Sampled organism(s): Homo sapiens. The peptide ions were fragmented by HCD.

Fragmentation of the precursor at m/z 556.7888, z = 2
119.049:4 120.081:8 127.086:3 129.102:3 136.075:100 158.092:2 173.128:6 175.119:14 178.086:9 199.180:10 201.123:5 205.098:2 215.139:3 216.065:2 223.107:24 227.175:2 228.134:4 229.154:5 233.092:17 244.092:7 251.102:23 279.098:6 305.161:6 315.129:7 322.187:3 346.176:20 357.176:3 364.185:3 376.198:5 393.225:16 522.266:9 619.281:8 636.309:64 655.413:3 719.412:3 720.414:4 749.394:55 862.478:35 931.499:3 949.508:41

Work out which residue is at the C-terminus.
The residue is arginine (R).

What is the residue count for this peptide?
Its length is 9 residues.

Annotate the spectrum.
136.075: imm Y, 636.309: y5, 749.394: y6, 949.508: y8, 862.478: y7, 223.107: a2, 251.102: b2, 346.176: b3-H2O, 233.092: b2-H2O, 393.225: y3, 175.119: y1, 199.180: internal-LI-CO, 522.266: y4, 120.081: imm F, 619.281: y5-NH3, 244.092: internal-NE, 315.129: internal-NEA, 305.161: y2-NH3, 173.128: internal-SL-CO, 201.123: internal-SL, 376.198: y3-NH3, 228.134: internal-IN, 357.176: internal-INE, 364.185: b3, 931.499: y8-H2O, 322.187: y2, 158.092: y1-NH3, 227.175: internal-LI

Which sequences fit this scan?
{"YSLINEAFR": "99%"}

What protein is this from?
Peroxisomal bifunctional enzyme (EHHADH, Q08426), residues 625 to 633.

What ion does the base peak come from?
What appears at m/z 136.075 is imm Y, namely the immonium ion of tyrosine.